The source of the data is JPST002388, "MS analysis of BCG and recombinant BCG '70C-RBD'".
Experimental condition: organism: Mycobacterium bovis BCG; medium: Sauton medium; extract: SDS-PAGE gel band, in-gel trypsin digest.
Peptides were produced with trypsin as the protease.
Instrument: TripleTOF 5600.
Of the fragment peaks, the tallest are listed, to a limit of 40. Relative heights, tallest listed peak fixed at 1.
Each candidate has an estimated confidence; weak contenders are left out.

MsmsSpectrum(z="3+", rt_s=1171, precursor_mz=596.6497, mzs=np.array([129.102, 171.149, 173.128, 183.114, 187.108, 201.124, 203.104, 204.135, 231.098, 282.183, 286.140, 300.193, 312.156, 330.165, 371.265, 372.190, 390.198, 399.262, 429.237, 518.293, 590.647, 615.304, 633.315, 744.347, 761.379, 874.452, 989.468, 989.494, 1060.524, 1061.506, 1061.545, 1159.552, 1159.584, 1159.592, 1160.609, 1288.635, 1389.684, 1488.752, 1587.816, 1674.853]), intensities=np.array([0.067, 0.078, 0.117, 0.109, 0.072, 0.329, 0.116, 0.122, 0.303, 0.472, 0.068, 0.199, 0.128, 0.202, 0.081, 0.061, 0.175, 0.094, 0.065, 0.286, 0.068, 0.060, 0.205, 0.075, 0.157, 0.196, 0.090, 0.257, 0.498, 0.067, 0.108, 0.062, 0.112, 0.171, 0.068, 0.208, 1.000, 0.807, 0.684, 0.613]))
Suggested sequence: LSVVTEVADIQDKGEGK (prob. 0.99)
Modifications: none
Molecular formula: C76H130N20O29
Theoretical neutral mass: 1786.9313 Da
Mass error: -2.2 ppm
Explained intensity: 95%
Backbone bonds with an ion: 14 of 16
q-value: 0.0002
Neutral mass: 1786.927 Da
Order not fixed by the main ion series: G14-E15, G16-K17
Ions assigned:
m/z 129.102: y_1-H2O
m/z 173.128: a_2
m/z 183.114: b_2-H2O
m/z 187.108: y_2-NH3
m/z 201.124: b_2
m/z 203.104: internal-TE-CO
m/z 204.135: y_2
m/z 231.098: internal-TE
m/z 282.183: b_3-H2O
m/z 286.140: internal-VAD
m/z 300.193: b_3
m/z 312.156: internal-VTE-H2O
m/z 330.165: internal-VTE
m/z 371.265: a_4
m/z 372.190: y_4-H2O
m/z 390.198: y_4
m/z 399.262: b_4
m/z 429.237: internal-VVTE
m/z 518.293: y_5
m/z 590.647: precursor-H2O³⁺
m/z 615.304: y_6-H2O
m/z 633.315: y_6
m/z 744.347: y_7-NH3
m/z 761.379: y_7
m/z 874.452: y_8
m/z 989.494: y_9
m/z 1060.524: y_10
m/z 1061.545: y_10 M+1
m/z 1159.592: y_11
m/z 1160.609: y_11 M+1
m/z 1288.635: y_12
m/z 1389.684: y_13
m/z 1488.752: y_14
m/z 1587.816: y_15
m/z 1674.853: y_16